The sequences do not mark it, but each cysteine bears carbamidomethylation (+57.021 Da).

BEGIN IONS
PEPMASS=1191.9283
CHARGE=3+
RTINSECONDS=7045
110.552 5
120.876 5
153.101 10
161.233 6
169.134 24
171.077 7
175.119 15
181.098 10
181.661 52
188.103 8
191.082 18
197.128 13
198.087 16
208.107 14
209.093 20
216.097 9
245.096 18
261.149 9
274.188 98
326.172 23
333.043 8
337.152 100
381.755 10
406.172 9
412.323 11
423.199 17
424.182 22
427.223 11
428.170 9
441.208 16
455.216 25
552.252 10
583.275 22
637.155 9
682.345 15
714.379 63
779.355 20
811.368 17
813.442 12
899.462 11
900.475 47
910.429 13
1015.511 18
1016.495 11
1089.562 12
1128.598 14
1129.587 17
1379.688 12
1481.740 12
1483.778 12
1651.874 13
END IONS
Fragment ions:
y1+	175.119
y2+	274.188
y6+	714.379
y7+	813.442
y8+	900.475
y9+	1015.511
y10+	1128.598
y13+	1379.688
y17++	899.462
b2+	209.093
b3+	337.152
b4+	424.182
b5+	552.252
b2-H2O+	191.082
b4-H2O+	406.172
a2+	181.098
internal-PV-CO	169.134
internal-QS-CO	188.103
internal-PV	197.128
internal-QS-H2O	198.087
internal-QS	216.097
internal-PM(+15.99)	245.096
internal-PVE	326.172
internal-GHLD	423.199
internal-PQSQ	441.208
internal-PVEE	455.216
internal-PVEEQ	583.275
internal-PVEEQV	682.345
Match: (-17.03)-QPQSQPM(+15.99)PVEEQVVSIFLGTGGHLDSVPVEDVR [0.90]
Theoretical neutral mass: 3572.7457 Da
Mass error: +4.9 ppm
Share of listed intensity explained: 70%
Bonds covered: 13 of 32
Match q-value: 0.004
Protein's organism: Mycobacterium tuberculosis
Observed mass: 3572.763 Da
Order not shown by the fragments: Q1-P2, P6-I16, F17-T20, G21-H23, P28-D31

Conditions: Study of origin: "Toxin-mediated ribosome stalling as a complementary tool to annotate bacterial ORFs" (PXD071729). The sample material stems from Mycobacterium tuberculosis H37Rv. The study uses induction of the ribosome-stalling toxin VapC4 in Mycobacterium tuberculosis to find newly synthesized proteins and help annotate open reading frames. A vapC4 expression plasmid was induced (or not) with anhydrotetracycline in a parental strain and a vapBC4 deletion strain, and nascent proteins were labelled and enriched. Enzyme: trypsin. These spectra were measured on Orbitrap Eclipse.